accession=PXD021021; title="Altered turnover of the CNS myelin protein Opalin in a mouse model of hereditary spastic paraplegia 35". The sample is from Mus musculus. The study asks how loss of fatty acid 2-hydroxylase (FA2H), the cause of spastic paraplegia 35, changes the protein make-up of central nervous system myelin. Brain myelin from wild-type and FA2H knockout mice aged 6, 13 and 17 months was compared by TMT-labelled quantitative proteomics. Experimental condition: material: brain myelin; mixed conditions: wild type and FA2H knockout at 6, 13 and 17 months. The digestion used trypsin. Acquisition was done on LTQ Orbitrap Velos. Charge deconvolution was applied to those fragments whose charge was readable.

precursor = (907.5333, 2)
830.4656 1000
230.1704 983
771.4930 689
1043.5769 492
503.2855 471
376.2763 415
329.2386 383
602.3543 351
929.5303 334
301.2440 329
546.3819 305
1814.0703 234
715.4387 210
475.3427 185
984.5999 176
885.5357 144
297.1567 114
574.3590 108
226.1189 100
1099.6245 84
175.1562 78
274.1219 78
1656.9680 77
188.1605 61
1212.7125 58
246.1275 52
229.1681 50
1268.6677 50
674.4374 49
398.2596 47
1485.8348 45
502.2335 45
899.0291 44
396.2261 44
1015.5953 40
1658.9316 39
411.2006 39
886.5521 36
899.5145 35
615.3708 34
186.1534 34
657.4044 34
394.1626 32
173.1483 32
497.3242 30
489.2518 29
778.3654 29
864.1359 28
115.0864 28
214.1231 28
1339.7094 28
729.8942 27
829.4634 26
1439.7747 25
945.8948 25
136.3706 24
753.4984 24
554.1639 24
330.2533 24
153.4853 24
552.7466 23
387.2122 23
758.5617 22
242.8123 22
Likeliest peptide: (+229.16)-VC(+71.04)VLDVNPQAVK(+229.16) (99%)
Mods: a TMT 6/10/11-plex tag on the N-terminus, propionamide on C2 and a TMT 6/10/11-plex tag on K12
Monoisotopic mass: 1813.0537 Da
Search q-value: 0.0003
Order not shown by the fragments: none
Peaks accounted for: 226.1189 [PQ internal] | 230.1704 [cleaved tag] | 246.1275 [C(+71.04)V-CO internal] | 274.1219 [C(+71.04)V internal] | 297.1567 [PQA internal] | 301.2440 [a1] | 329.2386 [b1] | 376.2763 [y1] | 396.2261 [PQAV internal] | 411.2006 [NPQA internal] | 475.3427 [y2] | 502.2335 [C(+71.04)VLD internal] | 503.2855 [b2] | 546.3819 [y3] | 574.3590 [a3] | 602.3543 [b3] | 674.4374 [y4] | 715.4387 [b4] | 771.4930 [y5] | 830.4656 [b5] | 885.5357 [y6] | 899.0291 [precursor-NH3^2+] | 929.5303 [b6] | 984.5999 [y7] | 1043.5769 [b7] | 1099.6245 [y8] | 1212.7125 [y9] | 1485.8348 [y11] | 1814.0703 [precursor]